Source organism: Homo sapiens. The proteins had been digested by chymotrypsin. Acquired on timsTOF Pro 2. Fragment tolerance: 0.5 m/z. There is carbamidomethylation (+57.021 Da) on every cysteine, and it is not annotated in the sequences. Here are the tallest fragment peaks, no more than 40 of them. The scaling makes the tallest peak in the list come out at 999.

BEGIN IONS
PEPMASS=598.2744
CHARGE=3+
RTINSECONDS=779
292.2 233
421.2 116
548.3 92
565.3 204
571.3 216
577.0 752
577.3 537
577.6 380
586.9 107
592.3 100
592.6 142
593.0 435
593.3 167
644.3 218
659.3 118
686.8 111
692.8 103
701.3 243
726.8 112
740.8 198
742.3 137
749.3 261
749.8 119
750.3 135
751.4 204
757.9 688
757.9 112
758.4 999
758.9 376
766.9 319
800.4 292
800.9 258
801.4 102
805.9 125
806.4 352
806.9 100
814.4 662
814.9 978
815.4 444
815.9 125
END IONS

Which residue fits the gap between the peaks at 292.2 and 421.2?
The gap equals 129.0 and corresponds to glutamate (E), which has a residue mass of 129.0.

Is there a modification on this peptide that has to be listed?
Yes - oxidation on M14.

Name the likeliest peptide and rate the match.
1) YQETHEKQQDLNIM(ox), confident, 99%

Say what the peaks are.
b2 292.2, b3 421.2, b9++ 586.9, prec-H2O+++ 592.6, b10++ 644.3, b5 659.3, y11++ 686.8, y6 749.3, y12++ 751.4, b12++ 757.9, b13++ 814.4